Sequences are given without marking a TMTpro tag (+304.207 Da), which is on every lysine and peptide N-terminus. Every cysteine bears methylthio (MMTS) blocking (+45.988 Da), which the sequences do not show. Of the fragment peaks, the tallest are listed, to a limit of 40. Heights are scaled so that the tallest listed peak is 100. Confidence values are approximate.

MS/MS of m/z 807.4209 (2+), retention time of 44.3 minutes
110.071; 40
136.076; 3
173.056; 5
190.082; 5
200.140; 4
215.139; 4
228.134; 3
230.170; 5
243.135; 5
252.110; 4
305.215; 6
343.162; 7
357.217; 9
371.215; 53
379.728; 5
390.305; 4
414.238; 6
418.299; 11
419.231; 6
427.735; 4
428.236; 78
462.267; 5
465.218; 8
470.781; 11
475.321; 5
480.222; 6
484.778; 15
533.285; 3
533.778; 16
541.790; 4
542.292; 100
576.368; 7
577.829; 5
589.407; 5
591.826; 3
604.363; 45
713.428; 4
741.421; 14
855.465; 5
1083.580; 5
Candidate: LGEHNIDVLEGN, almost certain, 99%
Molecular formula: C63[13C]7H113N17[15N]2O24 | Theoretical neutral mass: 1612.8381 Da | Error: -6.7 ppm | Share of listed intensity explained: 61% | Backbone bonds with an ion: 9 of 11 | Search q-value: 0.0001 | Source protein: Trypsin (P00761) | Location: 58-69 | Peptide ends: one end was not made by the enzyme | Residues whose order the peaks leave open: L9-E10, G11-N12
Identified fragments: y2 at 190.08, b1 at 418.30, b2 at 475.32, b3 at 604.36, b4 at 741.42, b5 at 855.47, b6++ at 484.78, b7 at 1083.58, b7++ at 542.29, b8++ at 591.83, y2-NH3 at 173.06, b7-H2O++ at 533.29, b7-NH3++ at 533.78, a1 at 390.31, a3 at 576.37, a4 at 713.43, internal NI-CO at 200.14, internal LE-CO at 215.14, internal NI at 228.13, internal LE at 243.14, internal HN at 252.11, internal NID at 343.16, internal HNID at 480.22, imm(H) at 110.07, cleaved tag at 305.22

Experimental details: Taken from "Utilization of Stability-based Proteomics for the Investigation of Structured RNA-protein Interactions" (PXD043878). The biological material was derived from Homo sapiens. Experimental condition: strain: LNCaP; material: nuclear lysate. Peptides were produced with trypsin as the protease. Instrument: Orbitrap Exploris 480; fragmentation: HCD.